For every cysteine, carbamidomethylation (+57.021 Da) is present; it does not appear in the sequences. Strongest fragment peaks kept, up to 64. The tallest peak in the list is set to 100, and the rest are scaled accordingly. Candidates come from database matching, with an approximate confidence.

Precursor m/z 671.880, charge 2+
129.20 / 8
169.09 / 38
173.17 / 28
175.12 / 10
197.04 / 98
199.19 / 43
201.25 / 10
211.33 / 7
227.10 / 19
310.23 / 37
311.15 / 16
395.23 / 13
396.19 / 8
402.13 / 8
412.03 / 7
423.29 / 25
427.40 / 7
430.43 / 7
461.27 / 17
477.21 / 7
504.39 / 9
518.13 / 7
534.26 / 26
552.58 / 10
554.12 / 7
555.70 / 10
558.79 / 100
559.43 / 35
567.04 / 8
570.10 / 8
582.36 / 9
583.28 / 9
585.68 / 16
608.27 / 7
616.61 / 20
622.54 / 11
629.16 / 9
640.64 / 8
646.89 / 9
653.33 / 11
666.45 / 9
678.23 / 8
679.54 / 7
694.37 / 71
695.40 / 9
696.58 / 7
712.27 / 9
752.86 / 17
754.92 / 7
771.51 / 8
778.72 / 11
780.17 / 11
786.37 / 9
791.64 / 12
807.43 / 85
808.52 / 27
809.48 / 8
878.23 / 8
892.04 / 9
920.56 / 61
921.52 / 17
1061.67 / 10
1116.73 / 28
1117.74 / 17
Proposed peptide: ILPVILCGGSGTR
Reliability: firm, 99%
Modifications: only the fixed ones | Calculated monoisotopic mass: 1341.7439 Da | Intensity explained: 47% | Cleavages seen: 7 of 12 | Residues whose order the peaks leave open: P3-V4, G9-T12
Assignments: 175.12 is y1 | 199.19 is a2 | 227.10 is b2 | 395.23 is a4 or y8-H2O++ | 423.29 is b4 | 477.21 is y5 | 534.26 is y6 | 558.79 is y11++ | 694.37 is y7 | 695.40 is y7 M+1 | 791.64 is b7-H2O | 807.43 is y8 | 808.52 is y8 M+1 | 920.56 is y9 | 921.52 is y9 M+1 | 1116.73 is y11 | 1117.74 is y11 M+1

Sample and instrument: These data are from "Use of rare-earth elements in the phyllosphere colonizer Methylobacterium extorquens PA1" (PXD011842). Species of origin: Methylorubrum extorquens PA1. Conditions of this sample: strain: PA1; material: bacterial cells. The enzyme used for digestion was trypsin. The instrument was Orbitrap Fusion, and the fragmentation method was HCD. Fragment tolerance: 0.5 m/z.